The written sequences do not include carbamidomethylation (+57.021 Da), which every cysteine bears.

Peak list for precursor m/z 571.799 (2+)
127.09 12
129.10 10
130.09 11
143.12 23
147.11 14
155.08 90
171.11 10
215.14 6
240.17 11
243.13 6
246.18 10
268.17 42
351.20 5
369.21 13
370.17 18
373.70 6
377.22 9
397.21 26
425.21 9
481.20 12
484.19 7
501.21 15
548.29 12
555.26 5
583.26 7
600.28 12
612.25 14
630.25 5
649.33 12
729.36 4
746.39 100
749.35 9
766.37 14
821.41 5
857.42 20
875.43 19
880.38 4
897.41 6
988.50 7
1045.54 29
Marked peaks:
y1+ +K 147.11
y2+ +V 246.18
y3+ +M 377.22
y5+ +GN 548.29
y6+ +T 649.33
y7+ +P 746.39
y7++ 373.70
y8+ +E 875.43
y10+ +GI 1045.54
b2+ +PG 155.08
b3+ +I 268.17
b4+ +E 397.21
b8+ 766.37
b9+ +M 897.41
y1-H2O+ 129.10
y1-NH3+ 130.09
y7-NH3+ 729.36
y8-H2O+ 857.42
b8-NH3+ 749.35
b9-NH3+ 880.38
a2+ 127.09
a3+ 240.17
a4+ 369.21
int GI-CO 143.12
int GI 171.11
int IE-CO 215.14
int IE 243.13
int PTGN 370.17
int PTGNM 501.21
int PTGNMV 600.28
Possible peptides:
- PGIEPTGNMVK | 0.99
PTMs: none
Formula: C49H83N13O16S
Calculated monoisotopic mass: 1141.5801 Da
Protein's organism: Homo sapiens
Measured neutral mass: 1141.583 Da

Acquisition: This one is from Homo sapiens. Experimental condition: clinical group: histologically normal; time: adult; material: gallbladder; extract: basic reversed-phase peptide fractionation; method: basic reversed-phase fractionation, LTQ Orbitrap Elite; fraction: 02. Note that fragmentation was by HCD.